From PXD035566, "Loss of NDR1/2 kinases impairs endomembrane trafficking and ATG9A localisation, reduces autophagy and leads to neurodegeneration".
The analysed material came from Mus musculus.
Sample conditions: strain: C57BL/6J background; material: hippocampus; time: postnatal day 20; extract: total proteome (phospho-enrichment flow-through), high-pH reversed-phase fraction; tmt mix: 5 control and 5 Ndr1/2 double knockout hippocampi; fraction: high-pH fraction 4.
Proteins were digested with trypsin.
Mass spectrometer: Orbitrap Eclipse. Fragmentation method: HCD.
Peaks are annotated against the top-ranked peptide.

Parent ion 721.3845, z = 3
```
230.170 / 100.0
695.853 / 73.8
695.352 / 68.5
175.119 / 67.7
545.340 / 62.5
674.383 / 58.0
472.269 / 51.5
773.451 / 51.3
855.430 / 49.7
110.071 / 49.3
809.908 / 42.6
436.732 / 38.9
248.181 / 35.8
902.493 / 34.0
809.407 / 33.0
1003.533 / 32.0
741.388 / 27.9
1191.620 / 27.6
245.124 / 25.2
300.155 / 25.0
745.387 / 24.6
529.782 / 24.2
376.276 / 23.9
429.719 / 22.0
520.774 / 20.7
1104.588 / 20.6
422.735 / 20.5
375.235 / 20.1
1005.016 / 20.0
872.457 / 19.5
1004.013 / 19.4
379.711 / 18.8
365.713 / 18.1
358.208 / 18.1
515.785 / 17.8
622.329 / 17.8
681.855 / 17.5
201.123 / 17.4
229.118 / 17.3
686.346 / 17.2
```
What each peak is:
ion	m/z
y1	175.12
internal LS	201.12
internal EV	229.12
cleaved tag	230.17
y2-NH3	245.12
internal VEA	300.16
y3-NH3	358.21
y3	375.24
b4++	379.71
b5++	436.73
b7-H2O++	520.77
b7++	529.78
y5	545.34
y6	674.38
b10-H2O++	686.35
b10++	695.35
b10++ M+1	695.85
b4-NH3	741.39
y7	773.45
b12++	809.41
b12++ M+1	809.91
b5-NH3	855.43
b5	872.46
y8	902.49
y9	1003.53
y10	1104.59
y11	1191.62
Putative IDs:
1. [+229.1629]-WRGENVSTTEVEAVLSR 99%
Molecular formula: C90[13C]4H153N26[15N]O31 | Calculated mass: 2161.1330 Da | Intensity explained: 75% | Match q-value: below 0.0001 | Order taken from the database: W1-E4, A13-V14, L15-S16